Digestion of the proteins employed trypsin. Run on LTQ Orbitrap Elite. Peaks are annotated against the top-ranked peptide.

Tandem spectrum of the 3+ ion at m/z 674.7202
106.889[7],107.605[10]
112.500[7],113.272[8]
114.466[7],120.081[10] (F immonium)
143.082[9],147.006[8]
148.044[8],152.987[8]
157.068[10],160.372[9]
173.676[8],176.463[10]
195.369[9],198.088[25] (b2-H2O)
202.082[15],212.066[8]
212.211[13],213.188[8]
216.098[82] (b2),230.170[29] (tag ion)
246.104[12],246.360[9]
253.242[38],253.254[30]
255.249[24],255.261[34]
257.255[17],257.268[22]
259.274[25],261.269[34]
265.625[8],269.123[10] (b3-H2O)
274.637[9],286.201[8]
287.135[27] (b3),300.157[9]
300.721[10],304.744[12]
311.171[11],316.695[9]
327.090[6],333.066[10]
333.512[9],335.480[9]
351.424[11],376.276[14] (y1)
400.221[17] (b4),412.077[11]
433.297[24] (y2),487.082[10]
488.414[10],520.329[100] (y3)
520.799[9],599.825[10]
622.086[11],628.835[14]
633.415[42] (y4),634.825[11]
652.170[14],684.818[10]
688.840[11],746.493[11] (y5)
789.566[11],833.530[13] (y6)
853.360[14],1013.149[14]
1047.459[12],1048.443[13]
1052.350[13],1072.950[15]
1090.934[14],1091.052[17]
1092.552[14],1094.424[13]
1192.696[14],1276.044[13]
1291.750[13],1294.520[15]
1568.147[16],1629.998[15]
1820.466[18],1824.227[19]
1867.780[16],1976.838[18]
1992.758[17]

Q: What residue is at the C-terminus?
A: Lysine, i.e. K.

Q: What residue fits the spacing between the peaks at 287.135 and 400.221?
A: The gap equals 113.086 and corresponds to leucine or isoleucine (L/I), which has a residue mass of 113.084.

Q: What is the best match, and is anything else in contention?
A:
- NTALLTFSNVQSLISGK[TMT6plex] | confident

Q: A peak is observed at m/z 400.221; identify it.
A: The peak at m/z 400.221 is the ion b4, which here means the first 4 residues (NTAL), charge 1+.

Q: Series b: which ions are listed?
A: b2, b3 and b4.

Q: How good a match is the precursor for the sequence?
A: A theoretical m/z of 674.7193 puts the error at +1.4 ppm.

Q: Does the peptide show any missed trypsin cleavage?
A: No.